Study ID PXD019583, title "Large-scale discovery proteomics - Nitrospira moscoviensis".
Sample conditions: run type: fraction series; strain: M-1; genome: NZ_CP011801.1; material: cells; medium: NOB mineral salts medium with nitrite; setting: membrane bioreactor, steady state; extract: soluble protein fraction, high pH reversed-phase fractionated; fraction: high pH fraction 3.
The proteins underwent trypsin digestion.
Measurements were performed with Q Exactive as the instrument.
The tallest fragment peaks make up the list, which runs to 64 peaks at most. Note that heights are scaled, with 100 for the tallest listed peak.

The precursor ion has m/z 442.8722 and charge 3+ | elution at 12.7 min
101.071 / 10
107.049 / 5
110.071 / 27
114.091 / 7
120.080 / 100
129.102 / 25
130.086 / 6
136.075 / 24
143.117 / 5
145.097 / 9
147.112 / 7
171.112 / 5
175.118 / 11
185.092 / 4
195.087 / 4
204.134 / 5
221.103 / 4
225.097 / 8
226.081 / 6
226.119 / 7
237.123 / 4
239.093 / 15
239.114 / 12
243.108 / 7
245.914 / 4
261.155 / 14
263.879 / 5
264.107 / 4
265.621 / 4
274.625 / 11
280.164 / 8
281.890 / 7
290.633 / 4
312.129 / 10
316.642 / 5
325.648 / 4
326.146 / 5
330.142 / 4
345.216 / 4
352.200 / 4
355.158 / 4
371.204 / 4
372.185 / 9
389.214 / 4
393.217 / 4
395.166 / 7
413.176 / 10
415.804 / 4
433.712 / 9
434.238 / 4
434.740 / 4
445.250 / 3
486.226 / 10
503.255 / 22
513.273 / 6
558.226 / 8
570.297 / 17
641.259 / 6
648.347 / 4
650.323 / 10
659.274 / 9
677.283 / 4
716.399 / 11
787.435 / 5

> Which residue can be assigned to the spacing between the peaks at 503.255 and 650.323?
A residue mass of 147.068, that of phenylalanine (F), matches the observed gap of 147.068.

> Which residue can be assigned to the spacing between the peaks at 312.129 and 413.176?
Difference 101.047, in line with threonine (T) (residue mass 101.048).

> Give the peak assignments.
101.071 [imm Q], 110.071 [imm H], 120.080 [imm F], 129.102 [y1-18], 130.086 [y1-17], 136.075 [imm Y], 147.112 [y1], 221.103 [internal HT-18], 225.097 [internal SH], 239.114 [internal HT], 243.108 [internal NQ], 261.155 [y2], 312.129 [b3], 326.146 [internal SHT], 330.142 [b6-18(2+)], 371.204 [y3-18], 372.185 [y3-17], 389.214 [y3], 395.166 [b4-18], 413.176 [b4], 486.226 [y4-17], 503.255 [y4], 558.226 [b5-18], 650.323 [y5], 659.274 [b6-18], 677.283 [b6]

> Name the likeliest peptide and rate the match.
1) SSHTYTFNQNK: 0.99